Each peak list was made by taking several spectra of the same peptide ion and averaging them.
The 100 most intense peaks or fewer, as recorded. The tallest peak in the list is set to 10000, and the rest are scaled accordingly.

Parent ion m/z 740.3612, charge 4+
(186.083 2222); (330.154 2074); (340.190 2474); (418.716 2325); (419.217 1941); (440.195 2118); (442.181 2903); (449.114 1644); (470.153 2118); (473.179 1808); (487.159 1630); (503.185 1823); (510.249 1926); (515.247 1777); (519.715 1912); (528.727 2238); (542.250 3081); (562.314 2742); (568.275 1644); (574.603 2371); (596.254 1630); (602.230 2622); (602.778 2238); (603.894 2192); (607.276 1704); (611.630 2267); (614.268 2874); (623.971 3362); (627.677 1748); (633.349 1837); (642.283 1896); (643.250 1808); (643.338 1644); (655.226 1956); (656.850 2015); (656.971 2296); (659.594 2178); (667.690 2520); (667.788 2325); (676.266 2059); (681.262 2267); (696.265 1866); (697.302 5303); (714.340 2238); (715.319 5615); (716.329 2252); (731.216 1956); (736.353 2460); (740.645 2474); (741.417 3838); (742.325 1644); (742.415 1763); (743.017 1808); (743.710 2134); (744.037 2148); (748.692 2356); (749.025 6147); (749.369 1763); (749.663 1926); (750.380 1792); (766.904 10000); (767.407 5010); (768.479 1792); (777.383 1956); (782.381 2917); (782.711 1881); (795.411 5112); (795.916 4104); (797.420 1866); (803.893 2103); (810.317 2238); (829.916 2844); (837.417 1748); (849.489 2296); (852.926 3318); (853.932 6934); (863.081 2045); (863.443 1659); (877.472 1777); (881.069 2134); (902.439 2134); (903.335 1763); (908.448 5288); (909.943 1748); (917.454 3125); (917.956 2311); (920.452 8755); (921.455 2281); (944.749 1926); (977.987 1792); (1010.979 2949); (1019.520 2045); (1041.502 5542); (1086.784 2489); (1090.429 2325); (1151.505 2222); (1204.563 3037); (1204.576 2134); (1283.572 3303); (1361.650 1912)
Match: IDQEQTPQDAQDGPPELLFIHGGHTSK
How sure: 90%
Modified residues: none; Formula: C128H196N36O45; Calculated monoisotopic mass: 2957.4155 Da; Explained intensity: 29%; Backbone bonds with an ion: 7 of 26; Residues the ladder does not order: I1-Q5, P7-A10, P14-F19, I20-K27
Assignments: y8++ at 418.716, y8++ isotope at 419.217, TPQD internal at 442.181, y6-H2O at 568.275, b5-H2O at 596.254, y17+++ at 611.630, b5 at 614.268, b6-H2O at 697.302, b6 at 715.319, b6 isotope at 716.329, y21+++ at 748.692, y21+++ isotope at 749.025, y21+++ 2nd isotope at 749.369, y14++ at 766.904, y14++ isotope at 767.407, y22+++ at 782.381, y22+++ isotope at 782.711, y15++ at 795.411, y15++ isotope at 795.916, y16++ at 852.926, y17-NH3++ at 908.448

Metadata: Source species: Zea mays. Dissociation method: CID.